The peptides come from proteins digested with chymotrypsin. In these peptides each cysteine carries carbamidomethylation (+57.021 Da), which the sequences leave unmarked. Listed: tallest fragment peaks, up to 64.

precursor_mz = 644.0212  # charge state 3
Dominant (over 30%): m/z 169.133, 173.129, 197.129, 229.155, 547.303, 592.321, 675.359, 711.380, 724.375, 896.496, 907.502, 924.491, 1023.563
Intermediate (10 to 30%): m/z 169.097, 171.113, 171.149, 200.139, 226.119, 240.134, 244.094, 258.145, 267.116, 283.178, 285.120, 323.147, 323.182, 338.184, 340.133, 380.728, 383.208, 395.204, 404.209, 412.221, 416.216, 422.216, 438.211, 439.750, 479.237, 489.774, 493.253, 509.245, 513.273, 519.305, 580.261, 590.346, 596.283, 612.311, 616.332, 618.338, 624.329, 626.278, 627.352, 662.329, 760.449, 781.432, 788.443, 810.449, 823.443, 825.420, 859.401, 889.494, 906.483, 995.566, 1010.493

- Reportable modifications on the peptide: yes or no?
  Modifications to report: none.

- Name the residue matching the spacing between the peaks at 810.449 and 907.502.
  A difference of 97.053 is observed; it matches proline (P), residue mass 97.053.

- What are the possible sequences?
  KGHDASKTVVPVVGGHAGIT (99%)

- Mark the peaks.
  b2-NH3 (169.097), int. GGHA (323.147), b3 (323.182), b8-H2O^2+ (404.209), b4 (438.211), b5 (509.245), int. PVVGGH (547.303), b6 (596.283), y7 (612.311), y8 (711.380), b7 (724.375), y9 (810.449), b8 (825.420), y10-H2O (889.494), a9 (896.496), b9-H2O (906.483), y10 (907.502), b9 (924.491), a10 (995.566), b10 (1023.563)

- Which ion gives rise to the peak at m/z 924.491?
  m/z 924.491 is labelled b9, which refers to the first 9 residues (KGHDASKTV), charge 1+.

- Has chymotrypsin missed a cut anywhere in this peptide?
  It has none.

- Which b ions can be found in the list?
  b3, b4, b5, b6, b7, b8, b9 and b10.

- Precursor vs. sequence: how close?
  Computed m/z 644.0217, giving -0.7 ppm error.